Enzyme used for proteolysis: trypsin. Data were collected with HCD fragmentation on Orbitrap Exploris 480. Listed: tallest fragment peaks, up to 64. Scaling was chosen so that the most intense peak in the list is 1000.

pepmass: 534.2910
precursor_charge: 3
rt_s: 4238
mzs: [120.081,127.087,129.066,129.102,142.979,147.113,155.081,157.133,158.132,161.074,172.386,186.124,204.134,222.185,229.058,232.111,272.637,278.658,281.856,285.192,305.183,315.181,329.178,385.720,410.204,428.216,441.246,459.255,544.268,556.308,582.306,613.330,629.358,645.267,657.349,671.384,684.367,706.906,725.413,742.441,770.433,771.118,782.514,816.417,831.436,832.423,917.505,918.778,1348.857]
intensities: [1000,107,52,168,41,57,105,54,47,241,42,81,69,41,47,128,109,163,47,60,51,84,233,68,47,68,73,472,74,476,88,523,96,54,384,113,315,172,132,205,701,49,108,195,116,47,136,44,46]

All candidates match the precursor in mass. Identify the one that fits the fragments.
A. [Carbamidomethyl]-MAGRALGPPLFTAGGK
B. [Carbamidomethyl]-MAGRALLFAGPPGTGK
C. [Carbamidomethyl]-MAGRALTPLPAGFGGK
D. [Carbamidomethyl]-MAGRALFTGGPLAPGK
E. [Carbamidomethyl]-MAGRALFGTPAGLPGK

Which one? B, [Carbamidomethyl]-MAGRALLFAGPPGTGK. Count of matched b and y ions: 8 for A, 18 for B, 8 for C, 8 for D and 8 for E.

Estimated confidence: very likely
Not ruled out: M[Carbamidomethyl]AGRALLFAGPPGTGK [long shot]
Peaks accounted for for the first candidate: 120.08 is imm F, 127.09 is internal-GP-CO, 129.07 is internal-AG, 129.10 is y1-H2O, 147.11 is y1, 155.08 is internal-GP, 161.07 is a1, 186.12 is y2-H2O, 204.13 is y2, 232.11 is a2, 272.64 is b5^2+, 278.66 is y6^2+, 305.18 is y3, 329.18 is b6^2+, 385.72 is b7^2+, 410.20 is internal-PPGTG, 441.25 is y5-H2O, 459.26 is y5, 544.27 is b5, 556.31 is y6, 613.33 is y7, 629.36 is a6, 657.35 is b6, 671.38 is y14^2+, 684.37 is y8, 706.91 is y15^2+, 742.44 is a7, 770.43 is b7, 831.44 is y9, 917.51 is b8